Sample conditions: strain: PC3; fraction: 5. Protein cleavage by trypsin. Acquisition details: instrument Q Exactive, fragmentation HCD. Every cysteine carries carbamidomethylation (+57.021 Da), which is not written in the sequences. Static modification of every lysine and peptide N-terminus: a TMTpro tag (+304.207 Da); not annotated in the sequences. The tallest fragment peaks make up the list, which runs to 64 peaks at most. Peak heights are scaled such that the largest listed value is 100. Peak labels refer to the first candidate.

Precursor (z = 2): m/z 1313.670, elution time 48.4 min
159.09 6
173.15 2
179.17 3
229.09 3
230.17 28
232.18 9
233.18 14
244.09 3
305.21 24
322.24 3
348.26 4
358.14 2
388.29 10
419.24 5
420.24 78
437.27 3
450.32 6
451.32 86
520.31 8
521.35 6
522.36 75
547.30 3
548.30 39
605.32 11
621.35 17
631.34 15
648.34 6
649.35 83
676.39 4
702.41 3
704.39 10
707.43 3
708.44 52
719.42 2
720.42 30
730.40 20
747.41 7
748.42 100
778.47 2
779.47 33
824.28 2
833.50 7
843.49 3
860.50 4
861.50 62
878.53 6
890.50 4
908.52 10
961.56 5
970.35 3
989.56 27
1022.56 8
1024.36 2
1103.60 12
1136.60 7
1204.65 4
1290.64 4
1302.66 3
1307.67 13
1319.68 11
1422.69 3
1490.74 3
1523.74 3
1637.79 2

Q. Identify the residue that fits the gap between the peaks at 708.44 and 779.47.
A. Measured gap 71.03 versus residue mass 71.04: a match to alanine (A).

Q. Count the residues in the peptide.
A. It contains 18 residues.

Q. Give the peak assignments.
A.
451.32 y1
522.36 y2
708.44 y3
779.47 y4
908.52 y5
1022.56 y6
1136.60 y7
1307.67 y9
1422.69 y10
1523.74 y11
1637.79 y12
420.24 b1
548.30 b2
649.35 b3
748.42 b4
861.50 b5
989.56 b6
1103.60 b7
1204.65 b8
1319.68 b9
1490.74 b11
890.50 y5-H2O
1290.64 y9-NH3
631.34 b3-H2O
730.40 b4-H2O
843.49 b5-H2O
1302.66 b9-NH3
520.31 a2
621.35 a3
720.42 a4
833.50 a5
961.56 a6
229.09 internal NN
244.09 internal NE
358.14 internal NNE
159.09 immonium W
305.21 intact tag

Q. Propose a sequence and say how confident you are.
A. DQTVIQNTDGNNNEAWAK, firm, 99%

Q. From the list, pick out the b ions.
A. b1, b2, b3, b4, b5, b6, b7, b8, b9 and b11.

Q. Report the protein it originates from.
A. Serotransferrin (TF, Q29443, Bos taurus), residues 561 to 578.

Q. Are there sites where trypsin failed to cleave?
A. No, none.